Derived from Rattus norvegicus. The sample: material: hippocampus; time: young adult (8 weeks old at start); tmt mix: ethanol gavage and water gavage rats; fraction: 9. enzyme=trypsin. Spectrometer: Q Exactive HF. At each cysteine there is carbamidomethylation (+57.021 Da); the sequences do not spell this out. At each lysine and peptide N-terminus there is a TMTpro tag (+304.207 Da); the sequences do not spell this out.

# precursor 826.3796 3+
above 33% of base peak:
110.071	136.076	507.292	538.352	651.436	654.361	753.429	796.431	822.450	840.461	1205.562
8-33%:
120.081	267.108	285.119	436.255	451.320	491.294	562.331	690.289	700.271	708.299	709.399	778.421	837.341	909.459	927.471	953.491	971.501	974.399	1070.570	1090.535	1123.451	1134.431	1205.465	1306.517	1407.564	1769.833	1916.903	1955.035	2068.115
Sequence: MAFVSMVTTACHEFFEHE, secure, 99%
Modified residues: only the fixed ones
Calculated mass: 2476.1186 Da
Precursor mass error: -0.7 ppm
Explained intensity: 64%
Backbone bonds with an ion: 15 of 17
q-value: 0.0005
Protein match: Protein S100-B (S100b, P04631)
Measured neutral mass: 2476.117 Da
Termini: one end was not made by the enzyme
Residues whose order the peaks leave open: F15-E16, H17-E18
What each peak is: immonium H (110.071), immonium F (120.081), y2-18 (267.108), y2 (285.119), b1 (436.255), b2 (507.292), b3 (654.361), y5-18 (690.289), y5 (708.299), b4 (753.429), b5-18 (822.450), y6 (837.341), b5 (840.461), b6-18 (953.491), b6 (971.501), y7 (974.399), b7 (1070.570), y8 (1134.431), y9 (1205.465), y10 (1306.517), y11 (1407.564), b13 (1769.833), b14 (1916.903)